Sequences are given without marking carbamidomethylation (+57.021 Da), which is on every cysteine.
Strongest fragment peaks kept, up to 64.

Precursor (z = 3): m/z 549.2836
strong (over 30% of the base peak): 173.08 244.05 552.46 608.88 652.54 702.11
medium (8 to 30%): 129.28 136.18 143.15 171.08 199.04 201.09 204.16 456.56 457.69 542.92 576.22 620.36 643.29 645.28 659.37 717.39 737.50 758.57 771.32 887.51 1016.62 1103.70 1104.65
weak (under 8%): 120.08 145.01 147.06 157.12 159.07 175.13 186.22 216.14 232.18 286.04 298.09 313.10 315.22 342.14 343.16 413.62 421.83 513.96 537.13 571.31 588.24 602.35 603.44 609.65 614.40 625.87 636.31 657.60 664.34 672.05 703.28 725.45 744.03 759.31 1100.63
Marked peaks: y(1) at 147.06 | y(2) at 204.16 | y(5) at 602.35 | y(6) at 659.37 | y(7) at 758.57 | y(8) at 887.51 | y(9) at 1016.62 | y(10) at 1103.70 | y(10)++ at 552.46 | y(11)++ at 608.88 | y(12)++ at 652.54 | y(13)++ at 702.11 | y(14)++ at 737.50 | b(2) at 173.08 | b(3) at 244.05 | b(4) at 343.16 | b(8) at 759.31 | b(13)++ at 657.60 | y(2)-H2O at 186.22 | a(2) at 145.01 | a(3) at 216.14 | y(10) iso1 at 1104.65
Potential peptides:
* DGAVSISEEVGRLEGK 0.99
PTMs: none; Molecular formula: C68H116N20O27; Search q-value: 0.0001; From protein: Acetyl-coenzyme A carboxylase carboxyl transferase subunit alpha (accA, A0A1S1P006); Position in protein: 31-46; Protein's organism: Methylorubrum extorquens; Neutral mass: 1644.829 Da; Stretches of unproven order: D1-G2, R12-L13

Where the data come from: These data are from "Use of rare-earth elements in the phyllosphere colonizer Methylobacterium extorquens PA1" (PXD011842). The sample under study is from Methylorubrum extorquens PA1. Sample details: strain: PA1; material: bacterial cells. The digest was prepared with trypsin. Measured on Orbitrap Fusion (HCD). The fragment scans are low resolution (about ±0.5 m/z).